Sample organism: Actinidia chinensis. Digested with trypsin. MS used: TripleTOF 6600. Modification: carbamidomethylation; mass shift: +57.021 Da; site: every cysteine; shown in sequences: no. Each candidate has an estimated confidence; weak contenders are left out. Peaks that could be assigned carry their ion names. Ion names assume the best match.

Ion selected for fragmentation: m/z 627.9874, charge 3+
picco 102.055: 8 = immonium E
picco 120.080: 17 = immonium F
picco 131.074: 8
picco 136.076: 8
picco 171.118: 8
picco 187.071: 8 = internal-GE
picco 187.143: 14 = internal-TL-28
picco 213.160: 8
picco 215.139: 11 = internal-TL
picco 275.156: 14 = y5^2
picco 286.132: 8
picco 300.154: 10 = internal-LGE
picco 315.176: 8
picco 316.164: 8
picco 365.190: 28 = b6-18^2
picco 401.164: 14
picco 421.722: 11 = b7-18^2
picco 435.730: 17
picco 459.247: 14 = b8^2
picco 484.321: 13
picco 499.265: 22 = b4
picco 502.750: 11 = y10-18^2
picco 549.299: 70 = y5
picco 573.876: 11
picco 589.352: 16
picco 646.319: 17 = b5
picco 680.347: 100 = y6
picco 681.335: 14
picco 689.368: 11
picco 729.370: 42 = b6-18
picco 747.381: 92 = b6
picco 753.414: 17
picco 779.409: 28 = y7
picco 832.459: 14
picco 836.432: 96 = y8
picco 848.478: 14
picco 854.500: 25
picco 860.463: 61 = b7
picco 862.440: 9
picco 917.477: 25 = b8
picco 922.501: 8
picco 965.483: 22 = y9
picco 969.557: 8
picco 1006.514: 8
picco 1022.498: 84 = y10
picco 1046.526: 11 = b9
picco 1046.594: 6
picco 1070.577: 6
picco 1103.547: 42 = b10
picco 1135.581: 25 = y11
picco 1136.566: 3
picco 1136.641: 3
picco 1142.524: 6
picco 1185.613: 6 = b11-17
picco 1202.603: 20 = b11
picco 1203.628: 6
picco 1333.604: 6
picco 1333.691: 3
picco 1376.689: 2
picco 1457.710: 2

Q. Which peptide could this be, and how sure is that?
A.
  RIDNFTLGEGVMPASFK	0.99